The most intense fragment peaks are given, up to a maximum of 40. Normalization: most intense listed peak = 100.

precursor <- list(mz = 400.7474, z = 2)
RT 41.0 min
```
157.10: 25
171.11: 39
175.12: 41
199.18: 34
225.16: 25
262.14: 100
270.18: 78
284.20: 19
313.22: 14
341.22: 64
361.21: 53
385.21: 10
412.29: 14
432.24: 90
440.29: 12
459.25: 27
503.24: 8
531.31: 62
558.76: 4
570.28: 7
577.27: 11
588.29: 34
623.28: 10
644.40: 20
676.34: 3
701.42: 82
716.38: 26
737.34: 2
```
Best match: VGLVAVDK
P(correct): 99%
Chemical formula: C36H65N9O11
Backbone bonds with an ion: 6 of 7
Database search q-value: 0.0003
Identified fragments: b2 at 157.10; GL internal at 171.11; y2 at 262.14; b3 at 270.18; LVA internal at 284.20; GLVA internal at 341.22; y3 at 361.21; VAVD internal at 385.21; a5 at 412.29; y4 at 432.24; b5 at 440.29; y5 at 531.31; y6 at 644.40; y7 at 701.42

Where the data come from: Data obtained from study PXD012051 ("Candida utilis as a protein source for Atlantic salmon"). Species of origin: Salmo salar. Conditions of this sample: material: blood plasma. Protease used: trypsin. Note that the instrument was Q Exactive.